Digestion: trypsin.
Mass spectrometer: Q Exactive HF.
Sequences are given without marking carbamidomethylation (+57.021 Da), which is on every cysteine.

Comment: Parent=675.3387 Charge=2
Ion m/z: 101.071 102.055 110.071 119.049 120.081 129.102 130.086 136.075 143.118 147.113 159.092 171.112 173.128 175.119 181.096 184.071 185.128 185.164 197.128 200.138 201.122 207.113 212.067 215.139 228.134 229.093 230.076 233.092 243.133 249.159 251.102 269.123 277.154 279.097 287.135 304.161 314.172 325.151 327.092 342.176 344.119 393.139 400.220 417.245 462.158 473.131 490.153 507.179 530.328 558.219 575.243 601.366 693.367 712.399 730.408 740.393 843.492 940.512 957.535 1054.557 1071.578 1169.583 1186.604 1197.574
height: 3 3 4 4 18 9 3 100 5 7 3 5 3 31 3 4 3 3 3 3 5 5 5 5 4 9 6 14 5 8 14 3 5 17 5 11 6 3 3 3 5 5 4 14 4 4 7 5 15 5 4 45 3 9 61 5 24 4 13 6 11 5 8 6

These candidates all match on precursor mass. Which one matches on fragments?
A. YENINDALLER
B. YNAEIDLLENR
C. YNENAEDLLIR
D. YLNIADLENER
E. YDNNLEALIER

YDNNLEALIER, listed as E.

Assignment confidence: 99%
Peak identities: 102.055 = Imm-E, 136.075 = Imm-Y, 175.119 = y1, 185.128 = internal AL, 200.138 = internal NL-28, 215.139 = internal LE-28, 228.134 = internal NL, 229.093 = internal NN, 230.076 = internal DN, 243.133 = internal LE, 251.102 = a2, 279.097 = b2, 287.135 = y2-17, 304.161 = y2, 314.172 = internal LEA, 342.176 = internal NNL, 344.119 = internal DNN, 393.139 = b3, 400.220 = y3-17, 417.245 = y3, 490.153 = b4-17, 507.179 = b4, 530.328 = y4, 601.366 = y5, 712.399 = y6-18, 730.408 = y6, 843.492 = y7, 940.512 = y8-17, 957.535 = y8, 1054.557 = y9-17, 1071.578 = y9, 1169.583 = y10-17, 1186.604 = y10